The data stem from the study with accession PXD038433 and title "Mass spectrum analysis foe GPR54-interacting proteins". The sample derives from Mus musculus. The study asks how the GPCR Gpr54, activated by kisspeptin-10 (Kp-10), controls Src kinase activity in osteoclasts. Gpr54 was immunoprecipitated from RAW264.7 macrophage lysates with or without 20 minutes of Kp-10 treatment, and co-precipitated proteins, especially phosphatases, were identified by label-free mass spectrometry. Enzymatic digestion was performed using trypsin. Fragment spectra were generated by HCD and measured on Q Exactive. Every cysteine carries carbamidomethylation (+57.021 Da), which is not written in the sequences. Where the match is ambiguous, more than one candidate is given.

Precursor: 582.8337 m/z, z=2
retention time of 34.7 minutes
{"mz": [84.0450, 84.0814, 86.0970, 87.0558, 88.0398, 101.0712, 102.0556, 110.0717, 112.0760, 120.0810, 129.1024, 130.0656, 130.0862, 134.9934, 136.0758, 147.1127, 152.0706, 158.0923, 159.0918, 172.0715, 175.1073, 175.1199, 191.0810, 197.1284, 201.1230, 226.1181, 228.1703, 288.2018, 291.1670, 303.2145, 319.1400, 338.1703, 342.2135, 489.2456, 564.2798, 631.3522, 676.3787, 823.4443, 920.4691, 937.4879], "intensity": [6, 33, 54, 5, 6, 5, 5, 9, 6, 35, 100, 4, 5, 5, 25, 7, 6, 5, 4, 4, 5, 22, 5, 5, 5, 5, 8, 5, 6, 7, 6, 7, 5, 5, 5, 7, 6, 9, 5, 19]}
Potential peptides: {"VKNFGIW[+31.9898]LR": "90%"}
Formula: C55H85N15O13 | Cleavages seen: 5 of 8 | Source protein: Large ribosomal subunit protein eL20 (Rpl18a, P62717) | Protein positions: 75-83 | Measured neutral mass: 1163.653 Da | Order not fixed by the main ion series: V1-K2, G5-W7
Ion assignments: y1 at 175.1199; y2 at 288.2018; y5 at 676.3787; y6 at 823.4443; y7 at 937.4879; b2 at 228.1703; b3 at 342.2135; y1-NH3 at 158.0923; y3-NH3 at 489.2456; y7-NH3 at 920.4691; int(NFG) at 319.1400; Imm-K-NH3 at 84.0814; Imm-L/I at 86.0970; Imm-N at 87.0558; Imm-F at 120.0810; Imm-W at 159.0918